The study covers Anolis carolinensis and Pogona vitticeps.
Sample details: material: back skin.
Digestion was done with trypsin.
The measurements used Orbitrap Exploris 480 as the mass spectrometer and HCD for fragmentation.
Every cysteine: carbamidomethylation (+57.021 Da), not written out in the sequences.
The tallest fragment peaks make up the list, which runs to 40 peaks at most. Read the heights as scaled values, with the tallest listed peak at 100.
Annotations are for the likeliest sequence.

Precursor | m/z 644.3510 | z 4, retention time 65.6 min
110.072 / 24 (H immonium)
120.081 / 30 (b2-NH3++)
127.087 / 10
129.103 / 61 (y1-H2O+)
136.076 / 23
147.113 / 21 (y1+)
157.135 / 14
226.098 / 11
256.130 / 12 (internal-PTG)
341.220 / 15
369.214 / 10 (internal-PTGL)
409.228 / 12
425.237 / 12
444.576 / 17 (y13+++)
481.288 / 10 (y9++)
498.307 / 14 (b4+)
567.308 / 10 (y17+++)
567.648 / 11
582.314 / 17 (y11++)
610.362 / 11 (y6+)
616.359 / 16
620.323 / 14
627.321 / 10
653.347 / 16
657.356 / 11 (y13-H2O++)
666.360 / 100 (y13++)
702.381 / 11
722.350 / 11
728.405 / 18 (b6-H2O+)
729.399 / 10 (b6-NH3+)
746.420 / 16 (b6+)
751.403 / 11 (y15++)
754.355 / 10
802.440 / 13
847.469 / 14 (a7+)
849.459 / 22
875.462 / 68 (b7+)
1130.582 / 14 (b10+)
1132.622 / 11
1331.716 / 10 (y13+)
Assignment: VRLEFTEPTGLPASDTHLHLAAAK (0.90)
Elemental formula: C115H184N32O35
Error: +5.7 ppm
Share of listed intensity explained: 68%
Cleavages seen: 10 of 23